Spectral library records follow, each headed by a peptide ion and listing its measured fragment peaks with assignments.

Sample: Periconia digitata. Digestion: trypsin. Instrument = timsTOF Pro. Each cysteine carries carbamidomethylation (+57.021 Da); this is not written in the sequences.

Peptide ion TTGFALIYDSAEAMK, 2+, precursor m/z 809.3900
1) 306.142  3 "internal-TGF"
2) 379.191  6
3) 389.211  6
4) 407.189  5 "b4"
5) 415.206  3
6) 450.236  5
7) 460.216  12 "b5-H2O"
8) 474.295  3
9) 478.227  19 "b5"
10) 502.279  3
11) 528.274  4
12) 546.293  6
13) 549.266  3 "y5"
14) 564.322  6
15) 573.296  19 "b6-H2O"
16) 575.318  3
17) 591.309  23 "b6"
18) 603.343  4
19) 636.293  11 "y6"
20) 659.364  4
21) 668.371  4
22) 676.397  7 "a7"
23) 686.379  13 "b7-H2O"
24) 704.389  26 "b7"
25) 751.322  23 "y7"
26) 849.451  3 "b8-H2O"
27) 867.478  4
28) 914.388  100 "y8"
29) 982.475  3 "b9"
30) 1027.469  77 "y9"
31) 1067.502  4
32) 1140.557  40 "b11"
33) 1211.592  31 "y11"
34) 1232.719  14
35) 1415.671  6 "y13"
36) 1498.720  3 "y14-H2O"
37) 1516.714  5 "y14"
38) 1599.771  12
39) 1617.776  83 "precursor"
40) 1619.781  6
Confidence: 99%

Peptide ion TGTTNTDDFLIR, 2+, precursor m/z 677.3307
1) 372.172  5
2) 401.197  3
3) 447.199  4
4) 531.267  4
5) 539.268  4 "y9-NH3^2"
6) 541.248  3
7) 548.281  4
8) 589.796  3 "y10-NH3^2"
9) 620.781  2
10) 625.322  2
11) 659.819  11
12) 663.379  4 "y5"
13) 668.321  13 "precursor-H2O^2"
14) 687.322  4
15) 691.293  3 "b7"
16) 711.316  27
17) 778.407  20 "y6"
18) 799.444  4
19) 807.352  3
20) 821.338  5
21) 825.346  3
22) 851.369  3
23) 853.348  4
24) 869.383  16
25) 879.448  10 "y7"
26) 976.482  3 "y8-NH3"
27) 982.477  8
28) 993.498  14 "y8"
29) 1066.487  4 "b10"
30) 1094.533  8 "y9"
31) 1111.531  8
32) 1191.518  14
33) 1204.530  3
34) 1234.595  4 "y11-H2O"
35) 1284.624  8
36) 1300.630  9
37) 1335.878  3
38) 1336.642  27
39) 1354.612  100
40) 1836.842  4
Confidence: 99%

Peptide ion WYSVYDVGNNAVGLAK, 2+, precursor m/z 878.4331
1) 322.152  4 "a2"
2) 350.146  4 "b2"
3) 388.252  3 "y4"
4) 420.156  2
5) 437.178  5 "b3"
6) 487.312  2
7) 490.235  1
8) 508.256  1
9) 518.234  5 "b4-H2O"
10) 536.247  2 "b4"
11) 582.227  1
12) 672.401  2 "y7"
13) 682.312  1
14) 699.310  3 "b5"
15) 703.862  1 "y14^2"
16) 704.368  3
17) 727.271  1
18) 733.330  2
19) 750.344  2
20) 786.441  3 "y8"
21) 788.446  1
22) 797.317  3
23) 814.329  5 "b6"
24) 843.463  19 "y9"
25) 847.403  1
26) 869.425  3 "precursor-H2O^2"
27) 885.404  1 "a7"
28) 895.392  2 "b7-H2O"
29) 913.400  6 "b7"
30) 942.532  6 "y10"
31) 1057.554  12 "y11"
32) 1159.573  1
33) 1220.623  16 "y12"
34) 1319.686  4 "y13"
35) 1406.718  5 "y14"
36) 1454.749  1
37) 1719.842  2
38) 1738.842  13
39) 1755.857  100 "precursor"
Confidence: 99%

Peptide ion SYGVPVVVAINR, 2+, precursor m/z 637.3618
1) 251.099  1 "b2"
2) 288.197  1
3) 308.121  4 "b3"
4) 379.194  3
5) 451.263  7
6) 473.279  1 "y4"
7) 572.346  4 "y5"
8) 580.207  3
9) 582.301  3
10) 603.243  2
11) 608.749  2
12) 629.256  2
13) 640.213  2
14) 671.416  5 "y6"
15) 680.296  3
16) 695.231  4
17) 697.329  4
18) 750.260  2
19) 770.483  2 "y7"
20) 798.267  2
21) 800.264  1
22) 808.270  2
23) 826.266  4
24) 860.291  2
25) 867.535  49 "y8"
26) 878.315  3
27) 966.600  2 "y9"
28) 977.425  2
29) 1023.627  5 "y10"
30) 1030.418  2
31) 1072.433  3
32) 1074.417  2
33) 1090.439  10
34) 1102.419  1
35) 1188.466  3
36) 1197.486  5
37) 1240.502  5
38) 1242.490  2
39) 1258.511  25
40) 1276.520  100
Confidence: 99%

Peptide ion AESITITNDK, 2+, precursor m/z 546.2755
1) 262.137  3 "y2"
2) 270.103  7 "b3-H2O"
3) 284.153  2
4) 288.114  10 "b3"
5) 302.158  1
6) 346.183  1 "y6^2"
7) 355.193  3
8) 373.204  3
9) 376.181  5 "y3"
10) 383.189  4 "b4-H2O"
11) 395.179  1
12) 413.201  3
13) 424.176  1
14) 431.220  3
15) 442.190  2
16) 477.223  24 "y4"
17) 484.235  2 "b5-H2O"
18) 502.253  2 "b5"
19) 537.775  1 "precursor-NH3^2"
20) 574.288  1
21) 590.306  27 "y5"
22) 597.311  2 "b6-H2O"
23) 647.224  1
24) 673.336  4 "y6-H2O"
25) 691.356  100 "y6"
26) 728.334  1
27) 787.430  2 "y7-NH3"
28) 804.441  26 "y7"
29) 844.438  1
30) 873.462  12 "y8-H2O"
31) 891.328  2
32) 891.471  91 "y8"
33) 919.396  3
34) 984.482  2
35) 1002.506  3 "y9-H2O"
36) 1020.522  7 "y9"
37) 1031.502  3
38) 1055.512  3
39) 1073.551  9
40) 1091.528  4
Confidence: 99%